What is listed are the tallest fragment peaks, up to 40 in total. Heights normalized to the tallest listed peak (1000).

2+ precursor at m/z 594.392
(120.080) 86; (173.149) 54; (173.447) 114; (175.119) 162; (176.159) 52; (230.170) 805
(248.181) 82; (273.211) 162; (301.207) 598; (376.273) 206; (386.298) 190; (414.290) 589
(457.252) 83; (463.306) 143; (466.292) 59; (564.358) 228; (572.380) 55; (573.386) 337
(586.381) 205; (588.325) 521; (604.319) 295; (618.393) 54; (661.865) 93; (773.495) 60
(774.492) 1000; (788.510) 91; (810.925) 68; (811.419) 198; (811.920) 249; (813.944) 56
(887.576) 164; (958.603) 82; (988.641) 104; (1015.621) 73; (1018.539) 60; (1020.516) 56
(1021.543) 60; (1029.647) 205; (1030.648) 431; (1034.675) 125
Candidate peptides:
- [+229.1629]-ALPITSK[+229.1629] (99%)
Modified residues: a TMT 6/10/11-plex tag on the N-terminus and a TMT 6/10/11-plex tag on K7 | Molecular formula: C49[13C]8H100N10[15N]2O14 | Matched intensity: 49% | Bond coverage: 5 of 6 | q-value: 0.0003 | Neutral mass: 1186.769 Da
Peak annotations: y1 = 376.273 | y2 = 463.306 | y3 = 564.358 | y5 = 774.492 | y6 = 887.576 | b1 = 301.207 | b2 = 414.290 | a1 = 273.211 | a2 = 386.298 | whole tag = 230.170

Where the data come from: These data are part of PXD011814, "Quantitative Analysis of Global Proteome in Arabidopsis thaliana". Sampled organism(s): Arabidopsis thaliana. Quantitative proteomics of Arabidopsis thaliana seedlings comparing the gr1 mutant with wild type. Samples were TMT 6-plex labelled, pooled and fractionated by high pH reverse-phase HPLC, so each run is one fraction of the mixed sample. Sample conditions: material: seedling. The sample was digested using trypsin. Instrument used: Q Exactive. Fragmentation used: HCD.